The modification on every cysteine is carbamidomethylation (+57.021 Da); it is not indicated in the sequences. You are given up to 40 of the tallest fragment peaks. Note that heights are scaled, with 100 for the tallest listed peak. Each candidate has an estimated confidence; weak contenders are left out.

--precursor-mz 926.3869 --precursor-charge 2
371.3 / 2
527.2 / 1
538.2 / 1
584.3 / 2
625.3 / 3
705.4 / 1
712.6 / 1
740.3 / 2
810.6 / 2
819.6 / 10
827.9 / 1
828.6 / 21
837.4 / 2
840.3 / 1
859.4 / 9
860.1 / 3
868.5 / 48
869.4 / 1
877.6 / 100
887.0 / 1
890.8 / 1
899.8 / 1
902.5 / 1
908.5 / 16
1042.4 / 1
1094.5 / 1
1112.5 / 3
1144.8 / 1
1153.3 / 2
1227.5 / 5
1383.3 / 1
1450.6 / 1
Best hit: SSARLS[+79.9663]QSSQDSS[+79.9663]PVR
Assignment confidence: 60%
Close rivals: SS[+79.9663]ARLSQSSQDSS[+79.9663]PVR, 15%; S[+79.9663]SARLSQSSQDSS[+79.9663]PVR, 10%
These differ only in where the modification sits.
From protein: Histone acetyltransferase KAT7 (Kat7, Q5SVQ0)
Observed mass: 1850.759 Da
Explained peaks for the leading candidate:
371.3 / 2 "y3"
527.2 / 1 "y5-98"
538.2 / 1 "unassigned"
584.3 / 2 "b6-98"
625.3 / 3 "y5"
705.4 / 1 "unassigned"
712.6 / 1 "unassigned"
740.3 / 2 "y6"
810.6 / 2 "unassigned"
819.6 / 10 "unassigned"
827.9 / 1 "unassigned"
828.6 / 21 "unassigned"
837.4 / 2 "unassigned"
840.3 / 1 "unassigned"
859.4 / 9 "unassigned"
860.1 / 3 "unassigned"
868.5 / 48 "y7"
869.4 / 1 "unassigned"
877.6 / 100 "precursor-98^2"
887.0 / 1 "unassigned"
890.8 / 1 "unassigned"
899.8 / 1 "unassigned"
902.5 / 1 "unassigned"
908.5 / 16 "unassigned"
1042.4 / 1 "unassigned"
1094.5 / 1 "b10-18"
1112.5 / 3 "b10"
1144.8 / 1 "unassigned"
1153.3 / 2 "unassigned"
1227.5 / 5 "b11"
1383.3 / 1 "unassigned"
1450.6 / 1 "unassigned"

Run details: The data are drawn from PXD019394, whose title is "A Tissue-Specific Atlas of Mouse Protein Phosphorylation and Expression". Organism of origin: Mus musculus. Experimental condition: run type: fraction series; material: testis; extract: phosphopeptides, SCX-IMAC enrichment; fraction: 6. Protein cleavage by trypsin. For these measurements the instrument was LTQ Orbitrap and fragmentation was done by CID. MS2 resolution: low (0.5 m/z tolerance).